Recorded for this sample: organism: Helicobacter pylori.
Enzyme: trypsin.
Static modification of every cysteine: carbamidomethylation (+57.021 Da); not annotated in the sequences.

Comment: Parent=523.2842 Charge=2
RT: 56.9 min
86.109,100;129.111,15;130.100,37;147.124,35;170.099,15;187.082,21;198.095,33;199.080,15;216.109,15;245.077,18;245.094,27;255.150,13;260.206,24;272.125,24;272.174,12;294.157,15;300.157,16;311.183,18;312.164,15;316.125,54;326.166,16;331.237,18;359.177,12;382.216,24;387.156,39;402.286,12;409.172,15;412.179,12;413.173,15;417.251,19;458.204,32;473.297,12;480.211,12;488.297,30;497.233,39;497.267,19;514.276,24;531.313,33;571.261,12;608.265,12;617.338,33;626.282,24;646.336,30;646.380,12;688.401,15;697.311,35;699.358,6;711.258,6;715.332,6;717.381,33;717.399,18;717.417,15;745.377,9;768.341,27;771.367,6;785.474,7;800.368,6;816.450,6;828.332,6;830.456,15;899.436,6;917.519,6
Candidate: QSIADEAALK (prob. 99%)
Mods: none; Monoisotopic mass: 1044.5451 Da; Precursor mass error: +8.3 ppm; Intensity explained: 29%; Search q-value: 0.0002; Source protein: NADH dehydrogenase (AA973_05740, A0A1A9H9N8); Position in protein: 449-458; Neutral mass: 1044.554 Da; Order not fixed by the main ion series: Q1-S2, E6-A7, A8-L9
Peak annotations:
331.24 → y3
531.31 → y5
646.34 → y6
717.38 → y7
830.46 → y8
715.33 → b7
899.44 → b9
699.36 → y7-H2O
382.22 → b4-H2O
497.23 → b5-H2O
626.28 → b6-H2O
697.31 → b7-H2O
768.34 → b8-H2O
514.28 → precursor-H2O^2+
272.13 → int EAA
300.16 → int IAD